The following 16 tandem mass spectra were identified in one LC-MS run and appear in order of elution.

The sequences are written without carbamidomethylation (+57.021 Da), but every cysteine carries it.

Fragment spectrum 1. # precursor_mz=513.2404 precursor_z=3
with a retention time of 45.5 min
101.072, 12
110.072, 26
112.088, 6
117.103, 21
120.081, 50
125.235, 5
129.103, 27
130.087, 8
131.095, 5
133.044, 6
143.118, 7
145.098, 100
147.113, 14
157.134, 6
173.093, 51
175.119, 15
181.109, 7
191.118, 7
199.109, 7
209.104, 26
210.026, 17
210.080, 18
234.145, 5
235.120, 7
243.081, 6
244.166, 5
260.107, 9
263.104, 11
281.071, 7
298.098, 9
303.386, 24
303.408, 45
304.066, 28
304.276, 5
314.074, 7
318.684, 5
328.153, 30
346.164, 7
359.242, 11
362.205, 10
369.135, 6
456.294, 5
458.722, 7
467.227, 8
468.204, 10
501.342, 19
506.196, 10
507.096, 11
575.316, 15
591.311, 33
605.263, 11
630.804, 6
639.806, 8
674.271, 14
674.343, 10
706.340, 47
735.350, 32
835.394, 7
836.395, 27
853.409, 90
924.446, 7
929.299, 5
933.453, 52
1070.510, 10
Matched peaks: {"933.453": "y8", "735.350": "y6", "836.395": "y7", "110.072": "Imm-H", "175.119": "y1", "575.316": "y5", "359.242": "y3", "605.263": "b5", "468.204": "b4", "1070.510": "y9", "506.196": "int. CHAH", "260.107": "b2", "639.806": "y11++", "467.227": "y8++", "346.164": "int. HAH", "630.804": "y11-H2O++", "112.088": "Imm-R-NH3", "369.135": "int. CHA", "133.044": "Imm-C(cam)"}
Proposed sequence: VCHAHPTCSEALR
Match probability: 99%
Other contenders: none close
Calculated monoisotopic mass: 1536.6926 Da | Matched intensity: 25% | Bonds covered: 8 of 12 | Observed mass: 1536.699 Da | Residues the ladder does not order: V1-C2, H3-A4, S9-E10, A11-L12

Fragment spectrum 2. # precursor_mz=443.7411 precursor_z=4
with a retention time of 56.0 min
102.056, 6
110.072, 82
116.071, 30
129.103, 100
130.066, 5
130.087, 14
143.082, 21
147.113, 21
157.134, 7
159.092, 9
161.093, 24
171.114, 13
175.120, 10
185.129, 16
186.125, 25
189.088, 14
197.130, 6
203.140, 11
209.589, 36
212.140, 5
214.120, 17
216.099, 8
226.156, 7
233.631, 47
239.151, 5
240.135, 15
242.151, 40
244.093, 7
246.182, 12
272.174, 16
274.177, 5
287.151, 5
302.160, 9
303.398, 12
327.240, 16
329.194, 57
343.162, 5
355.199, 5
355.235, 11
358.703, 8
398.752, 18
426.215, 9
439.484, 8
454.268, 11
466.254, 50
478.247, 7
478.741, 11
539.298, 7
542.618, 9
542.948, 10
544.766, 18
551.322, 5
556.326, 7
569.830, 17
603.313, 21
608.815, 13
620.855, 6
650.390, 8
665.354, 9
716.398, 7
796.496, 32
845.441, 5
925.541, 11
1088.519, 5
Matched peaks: {"110.072": "Imm-H", "329.194": "y3", "466.254": "y4", "233.631": "y4++", "603.313": "y5", "544.766": "y9++", "272.174": "y2", "240.135": "b2-NH3", "608.815": "y10++", "478.741": "y8-NH3++", "175.120": "y1", "159.092": "Imm-W", "665.354": "y11++", "302.160": "y5++", "426.215": "b3-NH3", "216.099": "int. DQ-CO", "439.484": "precursor-NH3++++", "358.703": "y6++", "556.326": "b4", "716.398": "y6", "539.298": "b4-NH3", "244.093": "int. DQ", "478.247": "y8-H2O++", "102.056": "Imm-E", "845.441": "y7", "239.151": "b2-H2O", "1088.519": "y9"}
Proposed sequence: KQWLKDQELHHGPR
Match probability: 99%
Other contenders: none close
Calculated monoisotopic mass: 1770.9278 Da | Matched intensity: 43% | Bonds covered: 10 of 13 | Observed mass: 1770.935 Da | Residues the ladder does not order: K1-W3, D6-Q7

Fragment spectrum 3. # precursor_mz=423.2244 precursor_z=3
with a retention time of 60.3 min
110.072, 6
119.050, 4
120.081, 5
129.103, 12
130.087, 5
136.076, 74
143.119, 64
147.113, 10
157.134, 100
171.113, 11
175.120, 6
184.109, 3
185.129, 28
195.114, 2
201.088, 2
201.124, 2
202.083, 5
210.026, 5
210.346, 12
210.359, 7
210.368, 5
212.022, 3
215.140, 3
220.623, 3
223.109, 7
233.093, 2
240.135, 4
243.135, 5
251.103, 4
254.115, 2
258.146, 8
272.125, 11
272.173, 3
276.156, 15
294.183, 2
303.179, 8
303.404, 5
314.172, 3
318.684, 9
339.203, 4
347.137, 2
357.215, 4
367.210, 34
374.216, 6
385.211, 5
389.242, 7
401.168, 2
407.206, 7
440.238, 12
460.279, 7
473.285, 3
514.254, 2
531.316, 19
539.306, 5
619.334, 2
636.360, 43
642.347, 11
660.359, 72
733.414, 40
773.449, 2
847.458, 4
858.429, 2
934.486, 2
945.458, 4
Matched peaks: {"136.076": "Imm-Y", "143.119": "a2", "636.360": "y6", "733.414": "y7", "367.210": "y7++", "440.238": "y4", "171.113": "b2", "318.684": "y6++", "303.179": "y3", "223.109": "int. YS-CO", "175.120": "y1", "110.072": "Imm-H", "539.306": "y5", "202.083": "int. SN", "251.103": "int. YS", "847.458": "y8", "220.623": "y4++", "195.114": "int. PP", "619.334": "y6-NH3", "934.486": "y9", "294.183": "int. PPV", "233.093": "int. YS-H2O"}
Proposed sequence: GLYSNPPVHGAR
Match probability: 99%
Other contenders: none close
Calculated monoisotopic mass: 1266.6469 Da | Matched intensity: 45% | Bonds covered: 9 of 11 | Observed mass: 1266.651 Da | Residues the ladder does not order: G1-L2, G10-A11

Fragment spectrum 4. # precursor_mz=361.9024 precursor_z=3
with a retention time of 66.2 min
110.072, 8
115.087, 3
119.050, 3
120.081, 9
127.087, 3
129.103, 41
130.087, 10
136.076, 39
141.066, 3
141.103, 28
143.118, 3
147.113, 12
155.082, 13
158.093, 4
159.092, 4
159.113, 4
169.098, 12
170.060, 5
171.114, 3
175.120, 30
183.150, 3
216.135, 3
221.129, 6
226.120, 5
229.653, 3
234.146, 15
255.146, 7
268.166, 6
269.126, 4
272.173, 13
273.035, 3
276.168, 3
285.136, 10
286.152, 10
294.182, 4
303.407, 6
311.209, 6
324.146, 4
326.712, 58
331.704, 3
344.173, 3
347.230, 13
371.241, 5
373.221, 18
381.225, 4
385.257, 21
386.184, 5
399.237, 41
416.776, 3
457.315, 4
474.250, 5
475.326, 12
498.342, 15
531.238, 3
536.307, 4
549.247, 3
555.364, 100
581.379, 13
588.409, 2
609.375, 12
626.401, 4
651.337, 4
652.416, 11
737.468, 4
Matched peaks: {"399.237": "b3", "129.103": "y1-H2O", "234.146": "y2", "581.379": "a5", "347.230": "y3", "609.375": "b5", "475.326": "y4", "147.113": "y1", "286.152": "b2", "130.087": "y1-NH3", "371.241": "a3", "269.126": "b2-NH3", "737.468": "b6", "457.315": "y4-H2O", "381.225": "b3-H2O", "216.135": "y2-H2O", "416.776": "b7-H2O++", "229.653": "y4-NH3++", "588.409": "y5"}
Proposed sequence: ERIPIKLSK
Match probability: 99%
Other contenders: none close
Calculated monoisotopic mass: 1082.6812 Da | Matched intensity: 29% | Bonds covered: 7 of 8 | Observed mass: 1082.685 Da | Residues the ladder does not order: E1-R2

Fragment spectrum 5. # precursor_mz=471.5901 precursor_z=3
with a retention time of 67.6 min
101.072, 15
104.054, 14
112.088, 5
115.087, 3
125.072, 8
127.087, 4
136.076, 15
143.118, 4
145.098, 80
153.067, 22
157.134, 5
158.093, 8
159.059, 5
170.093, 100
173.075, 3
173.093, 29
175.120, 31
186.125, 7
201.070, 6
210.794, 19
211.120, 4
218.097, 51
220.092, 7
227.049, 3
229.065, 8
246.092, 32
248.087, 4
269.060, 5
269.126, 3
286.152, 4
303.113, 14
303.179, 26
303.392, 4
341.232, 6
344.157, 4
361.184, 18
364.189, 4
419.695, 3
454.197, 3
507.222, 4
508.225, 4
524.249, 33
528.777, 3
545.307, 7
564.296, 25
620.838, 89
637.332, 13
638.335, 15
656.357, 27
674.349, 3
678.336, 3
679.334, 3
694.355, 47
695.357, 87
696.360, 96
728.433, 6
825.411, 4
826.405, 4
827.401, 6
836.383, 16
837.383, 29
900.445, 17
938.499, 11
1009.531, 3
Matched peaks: {"620.838": "y10++", "145.098": "a2", "175.120": "y1", "173.093": "b2", "656.357": "y11++", "303.179": "y2", "564.296": "y9++", "900.445": "y7", "101.072": "Imm-Q", "158.093": "y1-NH3", "545.307": "y4", "341.232": "int. LAR", "112.088": "Imm-R-NH3", "286.152": "y2-NH3", "528.777": "y8++", "674.349": "y5"}
Proposed sequence: TALARPEELEQR
Match probability: 99%
Other contenders: none close
Calculated monoisotopic mass: 1411.7419 Da | Matched intensity: 33% | Bonds covered: 9 of 11 | Observed mass: 1411.748 Da | Residues the ladder does not order: P6-E7, L9-E10
Probably mixed in: NMGLYGER, charge 2, m/z 470.22; its peaks: b2 246.092, b3 303.113, y3 361.184, y4 524.249, y5 637.332, y6 694.355

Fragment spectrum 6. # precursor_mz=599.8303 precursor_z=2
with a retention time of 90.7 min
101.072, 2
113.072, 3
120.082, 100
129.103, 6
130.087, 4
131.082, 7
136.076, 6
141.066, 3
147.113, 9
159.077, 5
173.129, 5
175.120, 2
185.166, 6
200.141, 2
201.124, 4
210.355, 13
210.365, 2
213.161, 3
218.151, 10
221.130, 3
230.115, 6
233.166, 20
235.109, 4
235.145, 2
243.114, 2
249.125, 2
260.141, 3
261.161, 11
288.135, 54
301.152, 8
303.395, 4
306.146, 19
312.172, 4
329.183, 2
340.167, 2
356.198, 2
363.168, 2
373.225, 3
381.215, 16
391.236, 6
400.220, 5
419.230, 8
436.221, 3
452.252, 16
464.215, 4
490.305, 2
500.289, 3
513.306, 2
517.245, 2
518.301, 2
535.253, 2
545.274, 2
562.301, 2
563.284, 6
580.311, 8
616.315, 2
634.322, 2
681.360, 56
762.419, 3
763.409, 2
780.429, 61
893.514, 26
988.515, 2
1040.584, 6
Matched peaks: {"120.082": "Imm-F", "780.429": "y7", "681.360": "y6", "288.135": "b3-H2O", "893.514": "y8", "233.166": "int. FL-CO", "306.146": "b3", "381.215": "y3", "452.252": "y4", "261.161": "int. FL", "218.151": "y2", "147.113": "y1", "301.152": "int. TQA", "580.311": "y5", "419.230": "b4", "131.082": "a2", "230.115": "int. TQ", "129.103": "y1-H2O", "563.284": "y5-NH3", "1040.584": "y9", "185.166": "int. LV-CO", "136.076": "Imm-Y", "391.236": "a4", "400.220": "int. VTQA", "159.077": "b2", "130.087": "y1-NH3", "464.215": "int. TQAY", "201.124": "y2-NH3", "235.109": "int. AY", "213.161": "int. LV", "141.066": "b2-H2O", "221.130": "int. TF-CO", "500.289": "b5-H2O", "762.419": "y7-H2O", "101.072": "Imm-Q", "200.141": "y2-H2O", "329.183": "int. VTQ", "363.168": "int. QAY", "490.305": "a5", "249.125": "int. TF", "763.409": "y7-NH3", "518.301": "b5"}
Proposed sequence: GTFLVTQAYAK
Match probability: 99%
Other contenders: none close
Calculated monoisotopic mass: 1197.6394 Da | Matched intensity: 89% | Bonds covered: 9 of 10 | Observed mass: 1197.646 Da | Residues the ladder does not order: G1-T2

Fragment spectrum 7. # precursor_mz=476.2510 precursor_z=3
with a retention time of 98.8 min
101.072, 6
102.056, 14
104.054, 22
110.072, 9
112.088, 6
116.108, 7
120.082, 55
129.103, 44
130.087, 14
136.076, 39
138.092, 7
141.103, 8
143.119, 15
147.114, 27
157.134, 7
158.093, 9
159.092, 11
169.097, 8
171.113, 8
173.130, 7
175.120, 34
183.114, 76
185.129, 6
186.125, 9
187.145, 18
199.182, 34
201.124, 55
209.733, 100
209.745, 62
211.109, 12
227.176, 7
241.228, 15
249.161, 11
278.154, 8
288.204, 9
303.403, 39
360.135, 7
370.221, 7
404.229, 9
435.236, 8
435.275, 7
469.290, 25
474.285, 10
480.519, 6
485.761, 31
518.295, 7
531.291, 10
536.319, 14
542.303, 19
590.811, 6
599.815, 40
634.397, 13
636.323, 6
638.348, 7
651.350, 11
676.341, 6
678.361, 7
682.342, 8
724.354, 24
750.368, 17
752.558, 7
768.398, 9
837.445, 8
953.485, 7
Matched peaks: {"201.124": "a2", "120.082": "Imm-F", "599.815": "y9++", "136.076": "Imm-Y", "175.120": "y1", "485.761": "y7++", "542.303": "y8++", "102.056": "a1", "536.319": "y4", "211.109": "b2-H2O", "651.350": "y5", "288.204": "y2", "404.229": "y6++", "158.093": "y1-NH3", "435.275": "y3", "953.485": "y7-NH3", "112.088": "Imm-R-NH3", "590.811": "y9-H2O++"}
Proposed sequence: EVDIYRDTFIR
Match probability: 99%
Other contenders: none close
Calculated monoisotopic mass: 1425.7252 Da | Matched intensity: 33% | Bonds covered: 9 of 10 | Observed mass: 1425.731 Da | Residues the ladder does not order: E1-V2

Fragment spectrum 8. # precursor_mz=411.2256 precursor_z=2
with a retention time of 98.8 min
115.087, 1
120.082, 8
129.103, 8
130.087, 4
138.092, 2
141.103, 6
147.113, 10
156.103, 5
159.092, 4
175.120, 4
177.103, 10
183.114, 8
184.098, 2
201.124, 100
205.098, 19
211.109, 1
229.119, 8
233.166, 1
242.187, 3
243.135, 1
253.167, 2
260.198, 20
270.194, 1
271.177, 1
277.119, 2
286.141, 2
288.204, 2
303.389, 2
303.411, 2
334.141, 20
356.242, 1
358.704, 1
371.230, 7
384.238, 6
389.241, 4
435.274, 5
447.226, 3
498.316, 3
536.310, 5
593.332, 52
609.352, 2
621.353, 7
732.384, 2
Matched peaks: {"201.124": "a2", "593.332": "y5", "260.198": "y2", "334.141": "int. GFE", "205.098": "int. GF", "177.103": "int. GF-CO", "147.113": "y1", "229.119": "b2", "120.082": "Imm-F", "129.103": "y1-H2O", "371.230": "y3-H2O", "536.310": "y4", "130.087": "y1-NH3", "389.241": "y3", "447.226": "int. LGFE", "242.187": "y2-H2O", "277.119": "int. FE", "286.141": "b3", "243.135": "int. EL", "211.109": "b2-H2O"}
Proposed sequence: DLGFELK
Match probability: 99%
Other contenders: none close
Calculated monoisotopic mass: 820.4331 Da | Matched intensity: 81% | Bonds covered: 5 of 6 | Observed mass: 820.437 Da | Residues the ladder does not order: D1-L2

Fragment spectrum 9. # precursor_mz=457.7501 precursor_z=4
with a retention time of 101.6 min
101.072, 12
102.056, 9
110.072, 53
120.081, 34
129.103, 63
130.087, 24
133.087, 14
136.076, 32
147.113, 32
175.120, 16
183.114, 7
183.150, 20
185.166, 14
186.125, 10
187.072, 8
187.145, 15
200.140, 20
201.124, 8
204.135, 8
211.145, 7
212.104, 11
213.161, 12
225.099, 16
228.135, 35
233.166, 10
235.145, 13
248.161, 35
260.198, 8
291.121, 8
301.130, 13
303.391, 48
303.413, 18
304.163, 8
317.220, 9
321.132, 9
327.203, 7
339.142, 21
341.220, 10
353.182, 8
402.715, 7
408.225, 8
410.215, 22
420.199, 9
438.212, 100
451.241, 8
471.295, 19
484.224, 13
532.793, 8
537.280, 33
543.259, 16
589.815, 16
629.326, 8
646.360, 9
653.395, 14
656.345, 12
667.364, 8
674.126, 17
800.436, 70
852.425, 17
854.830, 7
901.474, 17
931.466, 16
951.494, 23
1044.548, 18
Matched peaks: {"438.212": "b4", "129.103": "y1-H2O", "110.072": "Imm-H", "248.161": "y2", "120.081": "Imm-F", "537.280": "b5", "147.113": "y1", "130.087": "y1-NH3", "951.494": "y8", "410.215": "a4", "339.142": "b3", "852.425": "y7", "589.815": "y10++", "225.099": "b2", "341.220": "int. INL", "102.056": "Imm-E", "321.132": "b3-H2O", "420.199": "b4-H2O", "646.360": "y11++", "532.793": "y9++", "327.203": "int. VIN"}
Proposed sequence: HSNVVINLVGRDFETK
Match probability: 99%
Other contenders: none close
Calculated monoisotopic mass: 1826.9639 Da | Matched intensity: 46% | Bonds covered: 10 of 15 | Observed mass: 1826.971 Da | Residues the ladder does not order: H1-S2, G10-E14

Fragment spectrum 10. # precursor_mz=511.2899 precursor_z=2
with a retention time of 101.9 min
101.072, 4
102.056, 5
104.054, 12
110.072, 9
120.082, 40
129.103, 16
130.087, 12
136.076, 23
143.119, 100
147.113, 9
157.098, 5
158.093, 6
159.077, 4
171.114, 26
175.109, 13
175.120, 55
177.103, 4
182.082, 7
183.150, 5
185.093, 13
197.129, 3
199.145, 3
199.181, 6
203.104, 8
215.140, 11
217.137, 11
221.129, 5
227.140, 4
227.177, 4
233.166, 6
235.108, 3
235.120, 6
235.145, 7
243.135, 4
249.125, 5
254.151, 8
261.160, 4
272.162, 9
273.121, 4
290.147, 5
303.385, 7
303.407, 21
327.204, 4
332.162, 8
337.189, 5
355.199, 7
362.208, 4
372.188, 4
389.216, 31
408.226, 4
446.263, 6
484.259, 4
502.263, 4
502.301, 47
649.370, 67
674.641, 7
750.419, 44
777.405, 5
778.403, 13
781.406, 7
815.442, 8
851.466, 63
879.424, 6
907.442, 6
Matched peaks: {"143.119": "a2", "649.370": "y5", "851.466": "y7", "175.120": "y1", "502.301": "y4", "750.419": "y6", "120.082": "Imm-F", "389.216": "y3", "171.114": "b2", "185.093": "int. TT-H2O", "175.109": "int. TT-CO", "215.140": "int. IT", "272.162": "b3", "254.151": "b3-H2O", "203.104": "int. TT", "355.199": "b4-H2O", "233.166": "int. FI-CO", "158.093": "y1-NH3", "221.129": "int. TF-CO", "290.147": "y2", "249.125": "int. TF", "372.188": "y3-NH3", "273.121": "y2-NH3", "261.160": "int. FI", "362.208": "int. TFI", "502.263": "b5-H2O", "197.129": "int. IT-H2O"}
Proposed sequence: GITTFIVDR
Match probability: 99%
Other contenders: none close
Calculated monoisotopic mass: 1020.5604 Da | Matched intensity: 68% | Bonds covered: 7 of 8 | Observed mass: 1020.565 Da | Residues the ladder does not order: G1-I2

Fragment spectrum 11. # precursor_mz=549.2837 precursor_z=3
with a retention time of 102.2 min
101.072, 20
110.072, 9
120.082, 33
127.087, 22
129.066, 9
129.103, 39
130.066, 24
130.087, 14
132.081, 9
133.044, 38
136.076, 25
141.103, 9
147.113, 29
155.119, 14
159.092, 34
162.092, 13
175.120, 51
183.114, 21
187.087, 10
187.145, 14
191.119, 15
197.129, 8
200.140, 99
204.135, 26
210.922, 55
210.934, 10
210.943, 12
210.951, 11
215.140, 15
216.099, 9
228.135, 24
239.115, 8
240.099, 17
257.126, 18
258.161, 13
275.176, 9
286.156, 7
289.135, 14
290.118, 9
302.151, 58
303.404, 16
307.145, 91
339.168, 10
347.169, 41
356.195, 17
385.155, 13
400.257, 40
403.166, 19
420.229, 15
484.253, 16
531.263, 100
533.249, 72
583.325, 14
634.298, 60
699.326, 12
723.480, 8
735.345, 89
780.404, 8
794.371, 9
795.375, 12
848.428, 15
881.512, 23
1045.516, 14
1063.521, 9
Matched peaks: {"200.140": "a2", "735.345": "y6", "533.249": "y4", "634.298": "y5", "175.120": "y1", "347.169": "y3", "159.092": "Imm-W", "228.135": "b2", "101.072": "Imm-Q", "356.195": "b3", "484.253": "b4", "848.428": "y7", "1045.516": "y10-H2O", "583.325": "b5", "339.168": "b3-NH3", "216.099": "int. GGT", "1063.521": "y10", "780.404": "b8-H2O"}
Proposed sequence: NIQQVGGTLTTWGDR
Match probability: 99%
Other contenders: none close
Calculated monoisotopic mass: 1644.8220 Da | Matched intensity: 38% | Bonds covered: 10 of 14 | Observed mass: 1644.829 Da | Residues the ladder does not order: N1-I2, G6-T8, G13-D14

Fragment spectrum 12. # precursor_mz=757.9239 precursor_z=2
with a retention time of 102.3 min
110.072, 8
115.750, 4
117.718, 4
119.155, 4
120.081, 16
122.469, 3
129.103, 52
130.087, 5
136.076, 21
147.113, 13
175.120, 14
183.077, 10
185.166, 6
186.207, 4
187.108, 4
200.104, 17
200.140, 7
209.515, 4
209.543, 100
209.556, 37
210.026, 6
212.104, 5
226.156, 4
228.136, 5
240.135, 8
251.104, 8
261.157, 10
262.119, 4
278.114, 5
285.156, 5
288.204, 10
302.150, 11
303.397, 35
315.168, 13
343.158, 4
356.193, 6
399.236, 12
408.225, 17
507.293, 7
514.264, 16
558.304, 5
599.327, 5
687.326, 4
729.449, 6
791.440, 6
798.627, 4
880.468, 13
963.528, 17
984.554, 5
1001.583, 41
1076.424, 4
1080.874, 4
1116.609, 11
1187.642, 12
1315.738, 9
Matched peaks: {"129.103": "y1-H2O", "1001.583": "y9", "200.104": "b2", "408.225": "y3", "120.081": "Imm-F", "514.264": "b5", "315.168": "int. KAD", "147.113": "y1", "399.236": "b4", "1187.642": "y11", "1116.609": "y10", "261.157": "y2", "183.077": "b2-NH3", "1315.738": "y12", "507.293": "y4", "791.440": "y7", "130.087": "y1-NH3", "984.554": "y9-NH3", "285.156": "int. LGN"}
Proposed sequence: AQKADPLGNLVFNK
Match probability: 99%
Other contenders: none close
Calculated monoisotopic mass: 1513.8253 Da | Matched intensity: 41% | Bonds covered: 9 of 13 | Observed mass: 1513.833 Da | Residues the ladder does not order: A1-Q2, P6-L7, G8-L10

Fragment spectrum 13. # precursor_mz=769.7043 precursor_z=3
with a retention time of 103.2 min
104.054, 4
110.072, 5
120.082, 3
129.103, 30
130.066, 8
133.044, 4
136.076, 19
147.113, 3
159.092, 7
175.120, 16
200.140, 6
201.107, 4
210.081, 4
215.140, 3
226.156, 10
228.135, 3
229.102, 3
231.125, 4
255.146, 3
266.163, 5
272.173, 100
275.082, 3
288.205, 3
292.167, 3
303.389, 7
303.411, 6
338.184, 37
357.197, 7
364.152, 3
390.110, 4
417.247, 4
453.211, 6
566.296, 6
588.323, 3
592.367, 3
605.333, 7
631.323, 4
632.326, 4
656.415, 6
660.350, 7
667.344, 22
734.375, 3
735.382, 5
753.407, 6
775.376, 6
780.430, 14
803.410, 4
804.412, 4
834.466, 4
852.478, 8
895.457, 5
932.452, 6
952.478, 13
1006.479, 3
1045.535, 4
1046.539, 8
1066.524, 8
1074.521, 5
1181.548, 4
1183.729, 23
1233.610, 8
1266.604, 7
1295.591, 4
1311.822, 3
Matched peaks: {"338.184": "y2", "667.344": "y5", "136.076": "Imm-Y", "175.120": "y1", "780.430": "y6", "952.478": "y8", "852.478": "b7", "1066.524": "y9", "159.092": "Imm-W", "753.407": "b6", "566.296": "y4", "453.211": "y3", "895.457": "y7", "266.163": "b2", "110.072": "Imm-H", "1181.548": "y10", "133.044": "Imm-C(cam)", "390.110": "int. CND", "1295.591": "y11", "834.466": "b7-H2O"}
Proposed sequence: KHTLSWVCNDNGDITLDYR
Match probability: 99%
Other contenders: none close
Calculated monoisotopic mass: 2306.0750 Da | Matched intensity: 36% | Bonds covered: 14 of 18 | Observed mass: 2306.091 Da | Residues the ladder does not order: K1-H2, T3-W6

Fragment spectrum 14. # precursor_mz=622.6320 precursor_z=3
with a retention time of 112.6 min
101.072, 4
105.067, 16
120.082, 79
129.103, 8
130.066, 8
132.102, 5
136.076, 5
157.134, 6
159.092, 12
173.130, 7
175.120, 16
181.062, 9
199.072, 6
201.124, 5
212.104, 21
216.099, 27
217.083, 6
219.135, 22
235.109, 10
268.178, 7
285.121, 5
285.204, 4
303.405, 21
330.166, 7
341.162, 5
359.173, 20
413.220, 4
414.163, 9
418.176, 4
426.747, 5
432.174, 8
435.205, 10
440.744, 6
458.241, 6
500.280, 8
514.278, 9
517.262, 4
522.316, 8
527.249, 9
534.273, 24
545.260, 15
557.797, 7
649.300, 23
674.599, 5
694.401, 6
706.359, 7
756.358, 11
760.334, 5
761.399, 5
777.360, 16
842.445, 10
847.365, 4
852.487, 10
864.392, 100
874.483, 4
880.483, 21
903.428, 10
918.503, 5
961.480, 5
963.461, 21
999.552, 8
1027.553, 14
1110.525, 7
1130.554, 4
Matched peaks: {"864.392": "y7", "120.082": "Imm-F", "216.099": "b2", "534.273": "y4", "649.300": "y5", "963.461": "y8", "212.104": "int. PN", "359.173": "int. PNF", "175.120": "y1", "777.360": "y6", "545.260": "b5", "756.358": "b7", "903.428": "b8", "435.205": "y3", "527.249": "b5-H2O", "414.163": "b4-H2O", "432.174": "b4", "1110.525": "y9", "330.166": "int. SEI", "217.083": "int. SE", "199.072": "b2-NH3", "458.241": "int. PNFV", "285.121": "b3-H2O", "760.334": "y6-NH3", "847.365": "y7-NH3", "418.176": "y3-NH3", "517.262": "a5", "101.072": "Imm-Q"}
Proposed sequence: SQSEIPNFVSQDVMER
Match probability: 99%
Other contenders: none close
Calculated monoisotopic mass: 1864.8625 Da | Matched intensity: 61% | Bonds covered: 11 of 15 | Observed mass: 1864.874 Da | Residues the ladder does not order: S1-Q2, S3-E4, P6-N7, M14-E15

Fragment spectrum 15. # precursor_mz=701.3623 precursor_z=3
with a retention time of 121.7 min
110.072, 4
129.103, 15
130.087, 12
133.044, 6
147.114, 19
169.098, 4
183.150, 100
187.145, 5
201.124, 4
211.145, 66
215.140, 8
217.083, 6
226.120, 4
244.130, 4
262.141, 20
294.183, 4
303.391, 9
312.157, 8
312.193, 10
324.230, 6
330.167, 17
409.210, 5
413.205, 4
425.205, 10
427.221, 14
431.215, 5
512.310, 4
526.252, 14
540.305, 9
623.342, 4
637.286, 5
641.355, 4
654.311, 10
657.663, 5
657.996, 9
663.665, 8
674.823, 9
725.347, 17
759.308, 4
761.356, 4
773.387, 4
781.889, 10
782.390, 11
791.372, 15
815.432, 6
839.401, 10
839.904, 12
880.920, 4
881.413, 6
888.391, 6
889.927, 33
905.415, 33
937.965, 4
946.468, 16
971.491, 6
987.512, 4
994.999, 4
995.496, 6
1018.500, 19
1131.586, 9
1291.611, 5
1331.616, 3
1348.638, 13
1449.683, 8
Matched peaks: {"183.150": "a2", "211.145": "b2", "905.415": "y7", "889.927": "y15++", "262.141": "y2", "147.114": "y1", "1018.500": "y8", "725.347": "y12++", "330.167": "int. LTD", "946.468": "y16++", "129.103": "y1-H2O", "791.372": "y6", "526.252": "y4", "427.221": "int. PLTD", "1348.638": "y11", "839.904": "y14++ isotope", "130.087": "y1-NH3", "782.390": "y13++ isotope", "425.205": "y3", "654.311": "y5", "781.889": "y13++", "312.193": "int. PLT", "839.401": "y14++", "674.823": "y11++", "540.305": "b5", "1131.586": "y9", "1449.683": "y12", "663.665": "y17+++", "215.140": "int. LT", "312.157": "int. LTD-H2O", "217.083": "int. TD", "881.413": "y15-NH3++", "888.391": "y7-NH3", "971.491": "b9", "324.230": "b3", "995.496": "y17++ isotope", "133.044": "Imm-C(cam)", "431.215": "int. TDLT", "187.145": "int. LT-CO", "637.286": "y5-NH3", "1291.611": "y10", "110.072": "Imm-H", "512.310": "a5", "880.920": "y15-H2O++", "294.183": "int. PLT-H2O", "244.130": "y2-H2O", "641.355": "int. PLTDLT", "994.999": "y17++", "1331.616": "y11-NH3"}
Proposed sequence: LPLTDLTGCLINHQTYDK
Match probability: 99%
Other contenders: none close
Calculated monoisotopic mass: 2101.0514 Da | Matched intensity: 90% | Bonds covered: 17 of 17 | Observed mass: 2101.065 Da | Residues the ladder does not order: none

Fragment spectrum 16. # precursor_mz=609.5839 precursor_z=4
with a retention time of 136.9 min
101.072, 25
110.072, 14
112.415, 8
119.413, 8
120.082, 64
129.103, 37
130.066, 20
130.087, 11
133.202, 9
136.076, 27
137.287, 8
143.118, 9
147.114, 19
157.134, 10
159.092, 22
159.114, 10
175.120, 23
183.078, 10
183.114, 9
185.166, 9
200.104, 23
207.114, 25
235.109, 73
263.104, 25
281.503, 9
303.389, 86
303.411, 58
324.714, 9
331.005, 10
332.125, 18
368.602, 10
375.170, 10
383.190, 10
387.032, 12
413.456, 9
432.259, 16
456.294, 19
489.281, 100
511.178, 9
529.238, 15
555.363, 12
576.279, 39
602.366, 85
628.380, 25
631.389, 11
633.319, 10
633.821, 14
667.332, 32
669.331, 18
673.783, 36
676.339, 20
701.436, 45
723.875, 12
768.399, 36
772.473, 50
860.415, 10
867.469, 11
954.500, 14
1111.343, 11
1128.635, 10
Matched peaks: {"489.281": "y5", "602.366": "y6", "772.473": "y8", "701.436": "y7", "576.279": "b11++", "768.399": "b15++", "667.332": "b13-H2O++", "101.072": "Imm-Q", "175.120": "y1", "676.339": "b13++", "432.259": "y4", "529.238": "b5", "110.072": "Imm-H", "723.875": "b14-H2O++", "383.190": "b7++"}
Proposed sequence: REGADVHTDVAISLAQAVLGGTVR
Match probability: 90%
Other contenders: none close
Calculated monoisotopic mass: 2434.2928 Da | Matched intensity: 37% | Bonds covered: 11 of 23 | Observed mass: 2434.306 Da | Residues the ladder does not order: R1-D5, V6-H7, T8-A11, I12-S13, L14-A15, G21-V23

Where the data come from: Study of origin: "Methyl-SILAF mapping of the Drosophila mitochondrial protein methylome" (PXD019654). The sample is from Drosophila melanogaster. The protease used was trypsin. MS2 fragmentation method: HCD.